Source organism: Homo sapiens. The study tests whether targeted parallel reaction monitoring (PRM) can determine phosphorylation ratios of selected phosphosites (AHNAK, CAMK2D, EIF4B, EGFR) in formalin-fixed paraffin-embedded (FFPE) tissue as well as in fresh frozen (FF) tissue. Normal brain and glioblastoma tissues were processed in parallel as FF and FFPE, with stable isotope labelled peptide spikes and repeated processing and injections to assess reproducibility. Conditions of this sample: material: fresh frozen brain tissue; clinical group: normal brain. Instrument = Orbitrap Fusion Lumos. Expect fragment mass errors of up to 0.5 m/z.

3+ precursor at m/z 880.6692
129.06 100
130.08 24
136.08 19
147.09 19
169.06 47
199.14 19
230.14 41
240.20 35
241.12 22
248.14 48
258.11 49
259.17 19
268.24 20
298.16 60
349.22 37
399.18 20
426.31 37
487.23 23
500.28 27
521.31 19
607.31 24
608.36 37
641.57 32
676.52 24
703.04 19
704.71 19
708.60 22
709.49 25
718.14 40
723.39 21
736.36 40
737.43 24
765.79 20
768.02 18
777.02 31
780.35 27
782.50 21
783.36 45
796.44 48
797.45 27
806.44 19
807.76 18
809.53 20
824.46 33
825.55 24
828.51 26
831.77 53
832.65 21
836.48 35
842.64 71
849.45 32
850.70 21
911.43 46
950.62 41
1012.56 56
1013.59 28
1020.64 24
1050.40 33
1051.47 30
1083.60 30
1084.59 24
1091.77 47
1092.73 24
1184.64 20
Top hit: KSDGVKESS[Phospho]ES[Phospho]T[Phospho]NTTIEDEDTK - 20% / KSDGVKES[Phospho]SES[Phospho]T[Phospho]NTTIEDEDTK - 20% / KSDGVKES[Phospho]S[Phospho]ES[Phospho]TNTTIEDEDTK - 20% / KSDGVKES[Phospho]S[Phospho]EST[Phospho]NTTIEDEDTK - 15%
Precursor neutral mass: 2638.986 Da
Interpreted peaks, taking the likeliest candidate: y1+ = 147.09; y2+ = 248.14; y5+ = 607.31; y6+ = 736.36; y7+ = 849.45; y8+ = 950.62; b5+ = 487.23; y1-H2O+ = 129.06; y12-H3PO4++ = 708.60; b2-NH3+ = 199.14; y6+ iso1 = 737.43